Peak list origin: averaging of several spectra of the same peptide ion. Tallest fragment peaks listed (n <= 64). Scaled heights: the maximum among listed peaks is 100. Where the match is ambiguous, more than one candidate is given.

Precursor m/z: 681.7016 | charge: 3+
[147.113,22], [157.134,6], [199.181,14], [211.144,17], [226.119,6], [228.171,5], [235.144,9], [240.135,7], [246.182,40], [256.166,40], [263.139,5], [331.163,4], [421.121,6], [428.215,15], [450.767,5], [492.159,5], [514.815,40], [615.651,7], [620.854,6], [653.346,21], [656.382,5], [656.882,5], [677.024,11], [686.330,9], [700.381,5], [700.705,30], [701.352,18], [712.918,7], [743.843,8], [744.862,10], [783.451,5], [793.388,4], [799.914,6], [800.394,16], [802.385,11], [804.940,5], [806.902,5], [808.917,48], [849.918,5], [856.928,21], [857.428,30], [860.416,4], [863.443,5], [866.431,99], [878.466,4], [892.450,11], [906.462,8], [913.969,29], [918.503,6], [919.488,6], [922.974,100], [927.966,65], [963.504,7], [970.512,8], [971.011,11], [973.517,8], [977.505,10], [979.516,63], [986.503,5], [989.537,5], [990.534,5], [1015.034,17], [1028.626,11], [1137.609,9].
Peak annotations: {"y(1)": 147.113, "a(3)": 228.171, "y(2)": 246.182, "b(3)": 256.166, "y(8)(2+)": 514.815, "y(10)(2+)": 620.854, "y(11)(2+)": 656.382, "y(11)(2+) M+1": 656.882, "y(12)(2+)": 712.918, "y(8)": 1028.626}
Match: AALIDC[Dioxidation]LAPDRRVEIEVK
Match confidence: 90%
Elemental formula: C87H151N25O29S | Explained intensity: 17% | Order taken from the database: A1-L3, I4-C6, P9-D10, R11-E16

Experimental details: The biological material was derived from Escherichia coli. How were the ions fragmented? By HCD.